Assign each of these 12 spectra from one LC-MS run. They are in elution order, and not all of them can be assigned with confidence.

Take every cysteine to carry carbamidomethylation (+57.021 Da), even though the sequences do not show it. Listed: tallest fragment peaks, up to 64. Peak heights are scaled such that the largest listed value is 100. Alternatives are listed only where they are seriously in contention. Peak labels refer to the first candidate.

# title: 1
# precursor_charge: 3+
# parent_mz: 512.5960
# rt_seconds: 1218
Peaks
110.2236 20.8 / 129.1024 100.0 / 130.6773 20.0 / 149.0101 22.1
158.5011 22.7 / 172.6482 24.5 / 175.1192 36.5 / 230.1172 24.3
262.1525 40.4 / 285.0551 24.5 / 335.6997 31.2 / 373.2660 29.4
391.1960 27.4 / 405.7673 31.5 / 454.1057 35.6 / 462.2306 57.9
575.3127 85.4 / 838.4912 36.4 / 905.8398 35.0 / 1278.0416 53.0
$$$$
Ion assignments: y1 175.1192, y2 262.1525, y3 391.1960, y4 462.2306, y5 575.3127
Candidate peptides:
#1 KVEEM[Oxidation]TQVIAESR 0.90
Cleavages seen: 5 of 12; Organism: Candida albicans; Observed mass: 1534.766 Da

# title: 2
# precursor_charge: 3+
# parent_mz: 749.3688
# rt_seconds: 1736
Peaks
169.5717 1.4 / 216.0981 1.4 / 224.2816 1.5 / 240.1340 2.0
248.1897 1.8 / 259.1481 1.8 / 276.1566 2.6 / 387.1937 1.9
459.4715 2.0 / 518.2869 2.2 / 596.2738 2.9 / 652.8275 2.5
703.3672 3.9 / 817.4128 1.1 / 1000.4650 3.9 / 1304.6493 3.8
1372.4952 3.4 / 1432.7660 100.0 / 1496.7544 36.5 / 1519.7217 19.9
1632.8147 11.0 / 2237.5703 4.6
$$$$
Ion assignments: y2 276.1566, y4 518.2869, y6 703.3672, y11 1304.6493, y11++ 652.8275, y13 1519.7217, y14 1632.8147, y3-H2O 387.1937, b3-H2O 240.1340, b6-H2O 596.2738
Candidate peptides:
#1 GSLNNQITNTNEEKGQLEEK 0.90
Cleavages seen: 6 of 19; Organism: Candida albicans; Observed mass: 2245.085 Da

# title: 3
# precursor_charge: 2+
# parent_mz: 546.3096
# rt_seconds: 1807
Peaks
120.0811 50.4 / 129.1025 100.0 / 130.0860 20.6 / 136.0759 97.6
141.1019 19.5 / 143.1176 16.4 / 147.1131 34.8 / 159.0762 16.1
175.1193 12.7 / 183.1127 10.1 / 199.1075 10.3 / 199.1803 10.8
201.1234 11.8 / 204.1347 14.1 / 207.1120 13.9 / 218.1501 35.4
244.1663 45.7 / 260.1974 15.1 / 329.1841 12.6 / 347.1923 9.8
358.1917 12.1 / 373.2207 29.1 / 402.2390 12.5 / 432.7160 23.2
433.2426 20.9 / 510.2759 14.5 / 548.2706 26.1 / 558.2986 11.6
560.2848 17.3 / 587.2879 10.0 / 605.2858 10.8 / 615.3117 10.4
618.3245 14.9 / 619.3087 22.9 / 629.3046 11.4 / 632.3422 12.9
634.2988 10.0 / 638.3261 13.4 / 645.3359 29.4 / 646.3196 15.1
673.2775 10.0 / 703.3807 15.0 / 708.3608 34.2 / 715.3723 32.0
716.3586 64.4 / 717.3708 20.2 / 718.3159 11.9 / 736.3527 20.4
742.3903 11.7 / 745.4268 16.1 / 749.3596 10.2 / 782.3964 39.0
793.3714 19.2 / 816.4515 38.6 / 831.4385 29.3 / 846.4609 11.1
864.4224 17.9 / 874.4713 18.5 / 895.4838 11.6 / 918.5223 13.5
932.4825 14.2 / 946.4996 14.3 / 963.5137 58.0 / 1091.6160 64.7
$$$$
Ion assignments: y1 147.1131, y2 218.1501, y3 347.1923, y7 816.4515, y8 963.5137, b5 632.3422, b6 745.4268, b6++ 373.2207, b7 874.4713, y1-H2O 129.1025, y1-NH3 130.0860, y2-NH3 201.1234, y3-H2O 329.1841, y8-NH3 946.4996, b5-NH3 615.3117, precursor 1091.6160, imm F 120.0811
Candidate peptides:
#1 KFENLIEAK 0.99
Cleavages seen: 6 of 8; Organism: Candida albicans; Observed mass: 1090.605 Da

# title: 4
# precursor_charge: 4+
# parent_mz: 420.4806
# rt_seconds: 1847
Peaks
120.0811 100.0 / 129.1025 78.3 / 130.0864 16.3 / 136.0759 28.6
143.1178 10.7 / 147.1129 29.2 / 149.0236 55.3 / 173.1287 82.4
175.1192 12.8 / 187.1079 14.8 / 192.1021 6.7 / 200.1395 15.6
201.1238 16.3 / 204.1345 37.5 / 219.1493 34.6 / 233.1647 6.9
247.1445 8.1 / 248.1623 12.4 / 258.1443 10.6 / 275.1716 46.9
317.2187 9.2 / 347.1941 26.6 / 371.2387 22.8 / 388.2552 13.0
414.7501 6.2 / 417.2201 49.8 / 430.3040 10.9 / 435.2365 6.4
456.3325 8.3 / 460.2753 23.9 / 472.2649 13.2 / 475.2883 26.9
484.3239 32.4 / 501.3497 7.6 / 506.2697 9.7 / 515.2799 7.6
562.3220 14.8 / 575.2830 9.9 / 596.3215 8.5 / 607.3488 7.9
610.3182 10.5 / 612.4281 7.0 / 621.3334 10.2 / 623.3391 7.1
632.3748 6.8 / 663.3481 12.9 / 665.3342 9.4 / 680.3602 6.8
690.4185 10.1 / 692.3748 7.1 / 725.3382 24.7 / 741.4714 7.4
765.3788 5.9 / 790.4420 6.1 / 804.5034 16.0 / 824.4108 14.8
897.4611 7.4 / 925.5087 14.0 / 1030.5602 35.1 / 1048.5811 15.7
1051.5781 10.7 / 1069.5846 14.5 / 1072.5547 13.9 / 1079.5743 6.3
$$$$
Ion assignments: y1 147.1129, y3 347.1941, y4 460.2753, y5 607.3488, b3 371.2387, b4 484.3239, b5 612.4281, b6 741.4714, b7++ 414.7501, b8++ 472.2649, b9 1072.5547, b10++ 610.3182, y1-H2O 129.1025, y1-NH3 130.0864, y2-H2O 258.1443, b8-H2O 925.5087, a4 456.3325, imm F 120.0811
Candidate peptides:
#1 RTIIKESDEFIAEK 0.99
Cleavages seen: 10 of 13; Organism: Candida albicans; Observed mass: 1677.893 Da

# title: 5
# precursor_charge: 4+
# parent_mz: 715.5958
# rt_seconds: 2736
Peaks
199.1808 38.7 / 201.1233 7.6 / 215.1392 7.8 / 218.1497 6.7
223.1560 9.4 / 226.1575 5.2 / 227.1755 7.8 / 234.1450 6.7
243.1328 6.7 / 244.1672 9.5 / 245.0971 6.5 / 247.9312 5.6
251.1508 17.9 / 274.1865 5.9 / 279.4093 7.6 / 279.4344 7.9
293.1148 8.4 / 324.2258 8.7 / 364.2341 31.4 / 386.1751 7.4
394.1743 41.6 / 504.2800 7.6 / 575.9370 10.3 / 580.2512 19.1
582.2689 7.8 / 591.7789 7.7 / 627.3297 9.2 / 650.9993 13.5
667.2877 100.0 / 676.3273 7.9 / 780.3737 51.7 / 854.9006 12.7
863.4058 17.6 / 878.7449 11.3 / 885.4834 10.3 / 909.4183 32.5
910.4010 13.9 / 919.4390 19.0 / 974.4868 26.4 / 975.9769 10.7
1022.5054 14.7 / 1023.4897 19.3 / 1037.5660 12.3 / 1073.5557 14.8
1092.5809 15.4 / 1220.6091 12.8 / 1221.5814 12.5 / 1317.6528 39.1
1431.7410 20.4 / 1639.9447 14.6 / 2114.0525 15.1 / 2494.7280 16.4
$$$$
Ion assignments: y2 234.1450, y3 394.1743, y4 580.2512, y5 667.2877, y6 780.3737, y7 909.4183, y8 1022.5054, b2 227.1755, b3 364.2341, b15++ 919.4390, b16++ 975.9769, b16+++ 650.9993, a2 199.1808, int LS 201.1233, int EL-CO 215.1392, int IH-CO 223.1560, int EL 243.1328, int IH 251.1508, int YE 293.1148
Candidate peptides:
#1 IIHLSHEDNKDKDYELEISWCSK 0.90
Cleavages seen: 9 of 22; Organism: Candida albicans; Observed mass: 2858.354 Da

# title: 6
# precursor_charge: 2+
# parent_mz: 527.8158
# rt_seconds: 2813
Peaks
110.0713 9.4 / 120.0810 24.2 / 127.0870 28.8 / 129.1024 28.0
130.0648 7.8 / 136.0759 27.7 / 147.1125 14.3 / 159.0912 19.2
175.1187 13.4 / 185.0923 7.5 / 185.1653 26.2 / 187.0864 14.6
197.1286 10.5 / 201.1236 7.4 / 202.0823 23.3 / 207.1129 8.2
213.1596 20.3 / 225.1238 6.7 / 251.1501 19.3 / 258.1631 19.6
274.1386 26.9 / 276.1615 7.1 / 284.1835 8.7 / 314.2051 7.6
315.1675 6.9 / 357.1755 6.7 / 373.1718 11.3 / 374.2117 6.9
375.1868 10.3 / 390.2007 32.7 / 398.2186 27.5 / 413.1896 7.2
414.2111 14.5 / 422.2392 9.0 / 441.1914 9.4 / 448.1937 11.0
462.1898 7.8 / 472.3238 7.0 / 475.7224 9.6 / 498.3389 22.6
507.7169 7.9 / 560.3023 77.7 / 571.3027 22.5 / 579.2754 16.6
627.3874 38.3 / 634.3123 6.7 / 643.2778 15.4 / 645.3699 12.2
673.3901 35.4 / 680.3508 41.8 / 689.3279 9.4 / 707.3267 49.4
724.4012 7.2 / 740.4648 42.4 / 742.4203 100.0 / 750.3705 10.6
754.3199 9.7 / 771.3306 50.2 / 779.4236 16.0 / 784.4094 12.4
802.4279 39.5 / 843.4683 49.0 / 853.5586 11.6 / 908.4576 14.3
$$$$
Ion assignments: y1 175.1187, y4 498.3389, y5 627.3874, y6 740.4648, y7 853.5586, b2 202.0823, b3 315.1675
Candidate peptides:
#1 SNLIEPIIR 0.90
Cleavages seen: 5 of 8; Organism: Candida albicans; Observed mass: 1053.617 Da
Probable second peptide in the scan: LHFQPGVELGINEK [z=3] - y1 147.1125, b2 251.1501, y3 390.2007, b3 398.2186, y5 560.3023, y6 673.3901, b6 680.3508, b7 779.4236, y7 802.4279, b8 908.4576

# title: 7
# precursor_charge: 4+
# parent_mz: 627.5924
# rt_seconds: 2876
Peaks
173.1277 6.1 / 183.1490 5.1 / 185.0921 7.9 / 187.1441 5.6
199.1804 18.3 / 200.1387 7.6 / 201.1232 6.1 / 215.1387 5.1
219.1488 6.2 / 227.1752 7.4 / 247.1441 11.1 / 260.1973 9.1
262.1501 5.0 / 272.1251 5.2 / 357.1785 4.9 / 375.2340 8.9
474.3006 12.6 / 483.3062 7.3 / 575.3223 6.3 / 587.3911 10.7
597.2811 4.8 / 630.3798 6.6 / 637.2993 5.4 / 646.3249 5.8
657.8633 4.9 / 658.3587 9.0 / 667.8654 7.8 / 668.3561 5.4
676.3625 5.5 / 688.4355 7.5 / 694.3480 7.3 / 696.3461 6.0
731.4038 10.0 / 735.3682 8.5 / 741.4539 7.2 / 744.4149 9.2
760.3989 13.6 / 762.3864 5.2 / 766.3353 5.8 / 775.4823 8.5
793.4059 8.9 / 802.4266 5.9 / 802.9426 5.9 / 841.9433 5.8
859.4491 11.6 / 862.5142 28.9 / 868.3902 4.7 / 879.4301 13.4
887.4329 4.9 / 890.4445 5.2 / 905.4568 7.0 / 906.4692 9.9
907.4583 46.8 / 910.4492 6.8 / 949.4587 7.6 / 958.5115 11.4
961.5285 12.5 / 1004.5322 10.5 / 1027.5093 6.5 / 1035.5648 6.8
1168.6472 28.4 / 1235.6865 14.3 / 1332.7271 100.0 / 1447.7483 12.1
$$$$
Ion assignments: y5 575.3223, y7 760.3989, y8 907.4583, y9 1035.5648, y11 1235.6865, y12 1332.7271, y13 1447.7483, y15++ 802.4266, y19++ 1027.5093, b2 227.1752, b7 741.4539, b9 961.5285, y8-NH3 890.4445, y12-H2O++ 657.8633, y12-NH3++ 658.3587, y15-H2O++ 793.4059, b18-NH3++ 958.5115, a2 199.1804, int SL-CO 173.1277, int PS 185.0921, int KA 200.1387, int SL 201.1232, int GVD 272.1251
Candidate peptides:
#1 LIVKAESYGVDPSLKFGQNVQSK 0.99
Cleavages seen: 12 of 22; Organism: Candida albicans; Observed mass: 2506.340 Da

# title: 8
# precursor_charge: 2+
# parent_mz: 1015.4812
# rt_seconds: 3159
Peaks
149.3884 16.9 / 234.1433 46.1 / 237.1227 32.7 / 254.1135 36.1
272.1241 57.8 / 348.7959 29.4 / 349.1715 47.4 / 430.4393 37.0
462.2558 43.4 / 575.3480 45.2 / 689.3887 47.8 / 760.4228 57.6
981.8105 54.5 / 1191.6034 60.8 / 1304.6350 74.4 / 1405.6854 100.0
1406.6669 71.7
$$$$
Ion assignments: y2 234.1433, y3 349.1715, y4 462.2558, y5 575.3480, y6 689.3887, y7 760.4228, y12 1304.6350, y13 1405.6854, b3-H2O 272.1241
Candidate peptides:
#1 STTYTATNDESVANLIDSK 0.90
Cleavages seen: 8 of 18; Organism: Candida albicans; Observed mass: 2028.948 Da

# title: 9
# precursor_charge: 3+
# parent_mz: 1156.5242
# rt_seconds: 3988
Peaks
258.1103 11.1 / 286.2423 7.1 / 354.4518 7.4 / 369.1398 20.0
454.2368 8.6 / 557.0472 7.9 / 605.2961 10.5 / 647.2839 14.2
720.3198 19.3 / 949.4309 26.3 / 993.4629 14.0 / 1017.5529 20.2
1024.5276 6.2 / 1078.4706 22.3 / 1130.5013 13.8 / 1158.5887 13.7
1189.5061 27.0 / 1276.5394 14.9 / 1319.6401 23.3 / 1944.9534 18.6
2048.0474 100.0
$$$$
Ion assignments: y5 605.2961, y6 720.3198, y8 949.4309, y9 1078.4706, b10 1130.5013, b11++ 647.2839, y10-NH3 1189.5061, b11-NH3 1276.5394
Candidate peptides:
#1 ETNDLNKDAEYLVEEQEQLQETQDQENSK 0.60
Observed mass: 3466.551 Da

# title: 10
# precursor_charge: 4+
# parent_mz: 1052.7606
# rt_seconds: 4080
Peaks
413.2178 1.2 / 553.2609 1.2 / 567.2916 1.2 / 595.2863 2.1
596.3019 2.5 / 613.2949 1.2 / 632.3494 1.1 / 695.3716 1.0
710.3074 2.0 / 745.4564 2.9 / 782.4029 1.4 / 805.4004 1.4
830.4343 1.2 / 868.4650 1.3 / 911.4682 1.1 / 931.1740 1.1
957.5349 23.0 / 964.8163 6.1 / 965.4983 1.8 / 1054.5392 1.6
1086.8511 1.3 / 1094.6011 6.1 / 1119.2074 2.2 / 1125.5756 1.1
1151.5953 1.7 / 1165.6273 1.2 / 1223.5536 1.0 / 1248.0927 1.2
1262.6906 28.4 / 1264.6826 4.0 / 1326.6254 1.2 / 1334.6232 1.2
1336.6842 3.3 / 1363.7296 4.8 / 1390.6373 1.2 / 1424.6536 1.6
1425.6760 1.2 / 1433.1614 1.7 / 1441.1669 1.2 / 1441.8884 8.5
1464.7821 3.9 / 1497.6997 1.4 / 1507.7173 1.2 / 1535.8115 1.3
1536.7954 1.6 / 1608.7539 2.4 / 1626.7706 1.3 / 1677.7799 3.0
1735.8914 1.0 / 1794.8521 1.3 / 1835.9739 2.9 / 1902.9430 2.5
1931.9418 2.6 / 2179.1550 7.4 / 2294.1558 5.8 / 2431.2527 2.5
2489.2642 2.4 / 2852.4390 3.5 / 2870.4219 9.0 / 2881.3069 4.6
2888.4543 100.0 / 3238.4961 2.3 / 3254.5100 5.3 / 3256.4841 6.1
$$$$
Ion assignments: y5 596.3019, y6 695.3716, y7 782.4029, y10 1151.5953, y15 1735.8914, y24++ 1390.6373, y25 2881.3069, y25++ 1441.1669, y26++ 1497.6997, y30++ 1677.7799, b4 413.2178, y10-H2O++ 567.2916, y11-NH3 1262.6906, y29-NH3 3238.4961
Candidate peptides:
#1 NGIQIDNVVGGFITNGDEEEKQDNNNNKQLQSVSSQFK 0.90
Cleavages seen: 10 of 37; Organism: Candida albicans; Observed mass: 4207.013 Da

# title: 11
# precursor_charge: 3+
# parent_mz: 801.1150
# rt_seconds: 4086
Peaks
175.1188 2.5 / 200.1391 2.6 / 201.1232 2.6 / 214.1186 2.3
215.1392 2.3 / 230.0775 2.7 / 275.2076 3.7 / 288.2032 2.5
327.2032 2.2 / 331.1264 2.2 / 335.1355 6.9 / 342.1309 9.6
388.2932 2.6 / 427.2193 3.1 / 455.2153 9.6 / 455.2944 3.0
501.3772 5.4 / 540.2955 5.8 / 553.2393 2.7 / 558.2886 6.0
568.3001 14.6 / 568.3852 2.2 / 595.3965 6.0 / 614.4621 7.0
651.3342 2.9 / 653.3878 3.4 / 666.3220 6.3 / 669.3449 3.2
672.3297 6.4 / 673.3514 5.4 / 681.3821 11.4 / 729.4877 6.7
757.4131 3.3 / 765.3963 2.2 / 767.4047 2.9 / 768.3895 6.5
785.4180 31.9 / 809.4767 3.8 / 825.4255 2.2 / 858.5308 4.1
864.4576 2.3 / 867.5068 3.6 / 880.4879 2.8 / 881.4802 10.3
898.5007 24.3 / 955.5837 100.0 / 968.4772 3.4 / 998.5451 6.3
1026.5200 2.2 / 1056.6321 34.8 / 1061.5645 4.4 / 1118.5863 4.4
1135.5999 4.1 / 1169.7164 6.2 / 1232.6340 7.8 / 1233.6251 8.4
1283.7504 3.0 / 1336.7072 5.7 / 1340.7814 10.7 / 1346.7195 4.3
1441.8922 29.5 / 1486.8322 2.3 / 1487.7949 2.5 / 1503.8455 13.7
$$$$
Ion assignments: y2 275.2076, y3 388.2932, y4 501.3772, y5 614.4621, y6 729.4877, y7 858.5308, y8 955.5837, y9 1056.6321, y10 1169.7164, y11 1283.7504, y12 1340.7814, y13 1503.8455, b2 230.0775, b3 331.1264, b5 558.2886, b6 672.3297, b7 785.4180, b8 898.5007, b9 1061.5645, b10 1118.5863, b11 1232.6340, b7-H2O 767.4047, b7-NH3 768.3895, b8-H2O 880.4879, b8-NH3 881.4802, int VN 214.1186, int LT 215.1392, int VNL 327.2032, int YGN 335.1355, int PED 342.1309, int PEDI 455.2153, int PEDIL 568.3001, int PEDILL 681.3821
Candidate peptides:
#1 DNTKVNLIYGNLTPEDILLKK 0.99
Cleavages seen: 17 of 20; Organism: Candida albicans; Observed mass: 2400.323 Da

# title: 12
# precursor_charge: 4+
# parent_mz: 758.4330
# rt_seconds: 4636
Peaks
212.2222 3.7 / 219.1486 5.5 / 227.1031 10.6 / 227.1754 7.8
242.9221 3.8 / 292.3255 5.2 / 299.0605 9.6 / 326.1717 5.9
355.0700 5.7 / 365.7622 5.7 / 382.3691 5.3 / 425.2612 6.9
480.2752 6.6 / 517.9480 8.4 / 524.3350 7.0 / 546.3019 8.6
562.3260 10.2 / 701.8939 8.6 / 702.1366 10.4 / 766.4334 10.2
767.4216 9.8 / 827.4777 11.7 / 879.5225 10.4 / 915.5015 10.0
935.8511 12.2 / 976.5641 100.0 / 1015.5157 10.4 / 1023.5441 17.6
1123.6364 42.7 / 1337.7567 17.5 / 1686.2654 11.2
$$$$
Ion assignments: y3 425.2612, y4 524.3350, y6 766.4334, y7 879.5225, y8 976.5641, y9 1123.6364, y9++ 562.3260, y11 1337.7567, y24++++ 701.8939, b2 227.1754, y8-NH3++ 480.2752, int PE 227.1031, int PEV 326.1717
Candidate peptides:
#1 LIPEVIGREIEKSTQTIFPLQNVHIR 0.90
Cleavages seen: 8 of 25; Organism: Candida albicans; Observed mass: 3029.703 Da

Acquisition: The sample analysed here came from Candida albicans. Recorded for this sample: strain: T0; genotype: wild type; material: cells; medium: YPD; time: exponential phase (OD 1.0-1.5). enzyme=trypsin. MS instrument: Q Exactive.